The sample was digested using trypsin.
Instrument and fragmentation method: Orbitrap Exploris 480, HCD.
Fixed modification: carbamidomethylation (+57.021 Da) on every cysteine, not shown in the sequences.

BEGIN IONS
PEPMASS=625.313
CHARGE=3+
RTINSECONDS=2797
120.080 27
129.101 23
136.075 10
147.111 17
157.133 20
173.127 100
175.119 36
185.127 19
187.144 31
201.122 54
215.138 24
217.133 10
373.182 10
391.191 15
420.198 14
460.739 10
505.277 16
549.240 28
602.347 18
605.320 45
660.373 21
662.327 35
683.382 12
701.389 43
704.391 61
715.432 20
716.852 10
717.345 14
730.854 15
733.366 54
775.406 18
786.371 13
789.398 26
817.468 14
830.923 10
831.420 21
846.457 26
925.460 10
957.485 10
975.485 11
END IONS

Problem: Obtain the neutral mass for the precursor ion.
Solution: 1872.917 Da. Working: subtract the proton mass 1.00728 from the m/z, then multiply by 3.

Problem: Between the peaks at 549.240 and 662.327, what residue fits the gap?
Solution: They sit 113.087 apart, and that matches leucine or isoleucine (L/I) (residue mass 113.084).

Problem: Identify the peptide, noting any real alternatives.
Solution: ALVESNGDIELAIENMR
P(correct): 99%

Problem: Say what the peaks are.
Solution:
  157.13 a2
  175.12 y1
  185.13 b2
  420.20 y3
  549.24 y4
  662.33 y5
  733.37 y6
  786.37 b8
  846.46 y7
  957.49 y8-H2O
  975.49 y8

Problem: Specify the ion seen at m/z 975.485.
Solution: mz=975.485; ion=y8; description=the last 8 residues (ELAIENMR), charge 1+

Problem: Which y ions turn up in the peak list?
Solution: y1, y3, y4, y5, y6, y7 and y8.

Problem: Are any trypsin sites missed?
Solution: Count: 0.

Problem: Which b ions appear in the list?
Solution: b2 and b8.